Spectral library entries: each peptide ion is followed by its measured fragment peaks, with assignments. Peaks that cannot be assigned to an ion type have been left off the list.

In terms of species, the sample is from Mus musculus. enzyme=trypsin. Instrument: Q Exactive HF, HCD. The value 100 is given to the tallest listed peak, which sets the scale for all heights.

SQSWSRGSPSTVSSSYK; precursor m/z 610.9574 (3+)
<pre>
129.103 / 15 y1-H2O
130.087 / 10 y1-NH3
136.076 / 11 Imm-Y
147.113 / 20 y1
199.071 / 10 b2-NH3
216.098 / 41 b2
303.131 / 5 b3
310.175 / 10 y2
397.211 / 6 y3
478.241 / 6 y9++
571.274 / 20 y5
572.263 / 7 b11-H2O++
670.341 / 9 y6
671.834 / 9 y13++
764.874 / 19 y14++
771.388 / 10 y7
799.387 / 9 y15-H2O++
799.889 / 10 y15-H2O++ 13C
808.391 / 100 y15++
858.418 / 10 y8
863.908 / 8 y16-NH3++
864.412 / 10 y16-NH3++ 13C
876.395 / 9 b8
955.474 / 12 y9
</pre>
Match confidence: very strong, 99%

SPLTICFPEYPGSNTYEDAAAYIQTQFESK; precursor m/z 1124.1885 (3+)
<pre>
120.081 / 43 Imm-F
129.102 / 39 y1-H2O
136.076 / 70 Imm-Y
147.113 / 42 y1
234.145 / 47 y2
258.108 / 35 int(DAA)
381.213 / 32 b4-H2O
399.225 / 31 b4
494.299 / 34 b5-H2O
510.258 / 53 y4
615.320 / 39 b6
638.316 / 29 y5
739.363 / 71 y6
744.376 / 51 b7-H2O
762.387 / 51 b7
850.399 / 30 y7-NH3
867.423 / 64 y7
980.507 / 83 y8
988.481 / 25 b9
1133.536 / 32 b10-H2O
1143.570 / 100 y9
1151.547 / 64 b10
1214.607 / 74 y10
1285.645 / 45 y11
</pre>
Match confidence: very strong, 99%

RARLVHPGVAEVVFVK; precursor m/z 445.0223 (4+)
<pre>
102.055 / 32 Imm-E
110.072 / 60 Imm-H
120.081 / 74 Imm-F
129.102 / 67 y1-H2O
130.086 / 48 y1-NH3
147.113 / 77 y1
246.181 / 18 y2
296.516 / 32 b8+++
367.233 / 100 b6++
393.250 / 22 y3
492.321 / 18 y4
493.806 / 29 b9++
529.322 / 26 b10++
593.845 / 55 b11++
643.380 / 19 b12++
</pre>
Match confidence: very strong, 99%

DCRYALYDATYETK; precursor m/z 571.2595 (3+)
<pre>
102.055 / 6 Imm-E
129.102 / 17 y1-H2O
130.087 / 8 y1-NH3
136.076 / 100 Imm-Y
147.113 / 20 y1
248.161 / 14 y2
279.098 / 9 int(YD)
540.268 / 11 y4
581.247 / 6 a5
609.246 / 27 b5
641.315 / 15 y5
694.333 / 14 a6
712.349 / 16 y6
722.329 / 45 b6
827.381 / 19 y7
885.394 / 6 b7
990.447 / 6 y8
1000.426 / 10 b8
</pre>
Match confidence: very strong, 99%